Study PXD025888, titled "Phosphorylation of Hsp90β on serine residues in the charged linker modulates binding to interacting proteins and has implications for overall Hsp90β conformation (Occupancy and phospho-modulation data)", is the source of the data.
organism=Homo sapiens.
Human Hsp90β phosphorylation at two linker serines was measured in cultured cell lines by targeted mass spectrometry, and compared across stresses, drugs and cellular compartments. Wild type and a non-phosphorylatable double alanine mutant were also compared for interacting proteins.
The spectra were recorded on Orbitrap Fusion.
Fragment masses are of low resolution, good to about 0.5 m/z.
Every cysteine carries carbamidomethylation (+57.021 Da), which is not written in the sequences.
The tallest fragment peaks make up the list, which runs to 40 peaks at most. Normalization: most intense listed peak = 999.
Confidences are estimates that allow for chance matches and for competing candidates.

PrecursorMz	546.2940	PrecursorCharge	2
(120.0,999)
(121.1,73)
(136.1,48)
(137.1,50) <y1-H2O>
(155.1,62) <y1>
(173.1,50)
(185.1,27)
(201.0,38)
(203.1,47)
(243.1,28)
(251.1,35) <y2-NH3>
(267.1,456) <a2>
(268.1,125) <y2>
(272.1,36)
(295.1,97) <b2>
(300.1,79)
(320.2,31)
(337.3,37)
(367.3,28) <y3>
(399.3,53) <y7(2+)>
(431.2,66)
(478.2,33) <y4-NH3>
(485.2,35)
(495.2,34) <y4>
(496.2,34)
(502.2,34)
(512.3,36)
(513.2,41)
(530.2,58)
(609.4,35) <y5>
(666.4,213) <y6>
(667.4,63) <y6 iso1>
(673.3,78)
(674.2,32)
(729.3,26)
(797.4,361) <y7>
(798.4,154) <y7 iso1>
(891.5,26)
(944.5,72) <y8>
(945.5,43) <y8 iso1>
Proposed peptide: FFMGNQVLK[Label:13C(6)15N(2)] 0.99
Modified residues: a heavy SILAC label on K9 | Formula: C45[13C]6H78N10[15N]2O12S | Precursor mass error: +0.9 ppm | Explained intensity: 49% | Bonds covered: 8 of 8 | Species: Homo sapiens